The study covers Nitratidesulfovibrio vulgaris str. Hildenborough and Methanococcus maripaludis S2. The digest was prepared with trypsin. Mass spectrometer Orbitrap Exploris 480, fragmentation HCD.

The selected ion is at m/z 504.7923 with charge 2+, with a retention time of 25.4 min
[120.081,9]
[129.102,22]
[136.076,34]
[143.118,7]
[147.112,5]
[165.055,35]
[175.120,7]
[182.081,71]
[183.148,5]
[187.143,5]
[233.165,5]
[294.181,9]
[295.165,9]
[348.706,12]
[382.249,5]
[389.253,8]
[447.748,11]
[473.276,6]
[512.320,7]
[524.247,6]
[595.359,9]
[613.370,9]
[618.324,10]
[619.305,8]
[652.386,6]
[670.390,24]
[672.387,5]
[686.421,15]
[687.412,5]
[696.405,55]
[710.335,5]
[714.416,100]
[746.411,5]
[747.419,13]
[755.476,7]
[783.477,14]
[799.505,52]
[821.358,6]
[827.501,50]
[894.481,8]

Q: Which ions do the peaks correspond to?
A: imm. Y = 136.076, y1+ = 182.081, y2+ = 295.165, b6-H2O++ = 348.706, b4+ = 512.320, b5-H2O+ = 595.359, b5+ = 613.370, a6+ = 686.421, b6-H2O+ = 696.405, b6+ = 714.416, a7+ = 799.505, b7+ = 827.501

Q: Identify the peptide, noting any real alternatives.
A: LREITTIY
How sure: very strong
Next best: nothing close